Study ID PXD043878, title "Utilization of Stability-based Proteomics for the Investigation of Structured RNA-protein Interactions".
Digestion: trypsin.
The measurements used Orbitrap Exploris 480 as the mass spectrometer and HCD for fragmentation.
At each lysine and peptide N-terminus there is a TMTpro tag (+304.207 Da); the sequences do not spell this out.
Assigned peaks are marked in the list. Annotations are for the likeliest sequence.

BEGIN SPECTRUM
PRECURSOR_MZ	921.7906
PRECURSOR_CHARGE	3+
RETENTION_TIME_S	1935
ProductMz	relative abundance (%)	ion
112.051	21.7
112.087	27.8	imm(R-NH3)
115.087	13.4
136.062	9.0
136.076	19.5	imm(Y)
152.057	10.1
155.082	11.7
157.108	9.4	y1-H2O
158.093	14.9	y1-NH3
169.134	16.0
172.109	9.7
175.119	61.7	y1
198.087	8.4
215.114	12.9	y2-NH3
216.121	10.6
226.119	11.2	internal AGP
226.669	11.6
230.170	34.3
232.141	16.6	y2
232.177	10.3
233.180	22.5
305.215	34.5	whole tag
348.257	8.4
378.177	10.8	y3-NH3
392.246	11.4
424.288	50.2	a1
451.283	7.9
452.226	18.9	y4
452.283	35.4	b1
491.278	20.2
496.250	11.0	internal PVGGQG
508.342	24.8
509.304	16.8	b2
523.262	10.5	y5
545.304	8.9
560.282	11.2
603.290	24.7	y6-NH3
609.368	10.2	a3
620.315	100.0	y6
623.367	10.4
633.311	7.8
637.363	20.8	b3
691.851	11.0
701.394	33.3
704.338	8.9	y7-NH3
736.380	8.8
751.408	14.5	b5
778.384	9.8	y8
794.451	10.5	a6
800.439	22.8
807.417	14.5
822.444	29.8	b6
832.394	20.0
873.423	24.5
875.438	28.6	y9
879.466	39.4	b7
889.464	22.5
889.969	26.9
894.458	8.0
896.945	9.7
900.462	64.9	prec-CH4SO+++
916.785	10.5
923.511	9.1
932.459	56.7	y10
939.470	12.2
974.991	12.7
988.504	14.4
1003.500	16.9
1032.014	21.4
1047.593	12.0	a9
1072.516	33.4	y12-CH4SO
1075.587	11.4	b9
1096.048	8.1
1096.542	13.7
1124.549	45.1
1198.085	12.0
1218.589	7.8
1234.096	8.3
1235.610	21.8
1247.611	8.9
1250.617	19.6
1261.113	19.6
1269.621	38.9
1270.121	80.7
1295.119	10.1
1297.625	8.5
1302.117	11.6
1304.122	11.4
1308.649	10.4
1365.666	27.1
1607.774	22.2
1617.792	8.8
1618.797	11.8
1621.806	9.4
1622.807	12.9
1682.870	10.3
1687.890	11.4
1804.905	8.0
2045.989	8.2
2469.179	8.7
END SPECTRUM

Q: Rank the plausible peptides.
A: FGQGGAGPVGGQGPRGM(ox)GPGTPAGYGR
Confidence: 99%

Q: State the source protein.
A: Splicing factor, proline- and glutamine-rich (SFPQ, P23246), residues 667 to 693.

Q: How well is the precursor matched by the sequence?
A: Theoretical m/z 921.7950; mass error -4.8 ppm.

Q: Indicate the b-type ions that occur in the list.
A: b1, b2, b3, b5, b6, b7 and b9.

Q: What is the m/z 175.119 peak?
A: Identity of m/z 175.119: y1 - the last residue (R), charge 1+.